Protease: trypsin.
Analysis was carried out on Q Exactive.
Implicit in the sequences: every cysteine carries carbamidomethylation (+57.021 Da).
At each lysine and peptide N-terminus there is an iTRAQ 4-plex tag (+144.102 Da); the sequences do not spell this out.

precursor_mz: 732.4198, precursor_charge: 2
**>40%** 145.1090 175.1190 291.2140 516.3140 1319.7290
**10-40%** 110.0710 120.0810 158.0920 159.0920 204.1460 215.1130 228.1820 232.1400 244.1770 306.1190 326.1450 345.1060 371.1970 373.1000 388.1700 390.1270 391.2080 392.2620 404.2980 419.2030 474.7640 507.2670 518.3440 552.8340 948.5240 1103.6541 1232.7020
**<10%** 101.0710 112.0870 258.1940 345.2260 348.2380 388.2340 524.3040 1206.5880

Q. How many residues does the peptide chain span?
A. Residue count: 10.

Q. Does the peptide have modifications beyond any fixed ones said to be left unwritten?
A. None to report.

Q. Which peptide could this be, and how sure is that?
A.
#1 SESLKDVLER, 99%

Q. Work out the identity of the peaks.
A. y1 = 175.1190, y4 = 516.3140, y8 = 1103.6541, y9 = 1232.7020, b1 = 232.1400, b6 = 948.5240, b6++ = 474.7640, b7++ = 524.3040, y1-NH3 = 158.0920, a1 = 204.1460, imm(R-NH3) = 112.0870, whole tag = 145.1090